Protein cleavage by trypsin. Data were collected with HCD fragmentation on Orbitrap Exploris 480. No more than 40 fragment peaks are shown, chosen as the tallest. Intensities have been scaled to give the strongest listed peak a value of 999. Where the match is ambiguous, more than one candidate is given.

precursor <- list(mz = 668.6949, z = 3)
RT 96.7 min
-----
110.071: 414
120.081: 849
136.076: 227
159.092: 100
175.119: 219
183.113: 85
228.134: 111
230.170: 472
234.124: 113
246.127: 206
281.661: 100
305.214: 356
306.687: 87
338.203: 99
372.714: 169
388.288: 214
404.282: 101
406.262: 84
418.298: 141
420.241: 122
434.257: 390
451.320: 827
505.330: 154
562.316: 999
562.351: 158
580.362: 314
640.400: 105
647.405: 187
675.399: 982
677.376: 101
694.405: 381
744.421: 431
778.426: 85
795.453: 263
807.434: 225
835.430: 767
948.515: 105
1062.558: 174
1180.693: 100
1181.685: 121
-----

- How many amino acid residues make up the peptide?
  It has 11 residues.

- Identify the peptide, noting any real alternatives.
  (+304.21)-EQLC(+57.02)INFTNEK(+304.21)
Match probability: 99%

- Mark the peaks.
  {"F immonium": 120.081, "internal IN": 228.134, "intact tag": 305.214, "a1": 406.262, "b1": 434.257, "y1": 451.320, "b2": 562.316, "y2-H2O": 562.351, "y2": 580.362, "a3": 647.405, "b3": 675.399, "y3-NH3": 677.376, "y3": 694.405, "y4-NH3": 778.426, "y4": 795.453, "a4": 807.434, "b4": 835.430, "b5": 948.515, "b6": 1062.558}

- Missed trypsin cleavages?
  The peptide contains none.

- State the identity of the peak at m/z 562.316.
  The peak at m/z 562.316 belongs to b2, i.e. the first 2 residues (EQ), charge 1+.